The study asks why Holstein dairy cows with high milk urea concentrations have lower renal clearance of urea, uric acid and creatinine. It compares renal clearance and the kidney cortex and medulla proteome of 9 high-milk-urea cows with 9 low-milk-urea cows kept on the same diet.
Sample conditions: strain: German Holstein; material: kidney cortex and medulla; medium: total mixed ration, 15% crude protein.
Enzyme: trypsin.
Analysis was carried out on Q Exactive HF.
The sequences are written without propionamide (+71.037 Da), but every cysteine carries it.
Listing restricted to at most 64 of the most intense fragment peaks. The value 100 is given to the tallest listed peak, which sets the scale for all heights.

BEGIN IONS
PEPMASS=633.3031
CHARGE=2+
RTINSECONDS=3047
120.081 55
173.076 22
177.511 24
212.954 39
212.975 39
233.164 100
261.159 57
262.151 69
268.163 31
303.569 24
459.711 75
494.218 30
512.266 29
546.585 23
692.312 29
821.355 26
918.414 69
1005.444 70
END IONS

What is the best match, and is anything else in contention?
IFSPEDISDSR
Confidence in the match: high

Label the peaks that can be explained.
262.151 is y2 +SR | 692.312 is y6 | 821.355 is y7 +E | 918.414 is y8 +P | 459.711 is y8^2 | 1005.444 is y9 +S | 261.159 is b2 +IF | 494.218 is y9-H2O^2 | 233.164 is a2 | 120.081 is imm(F)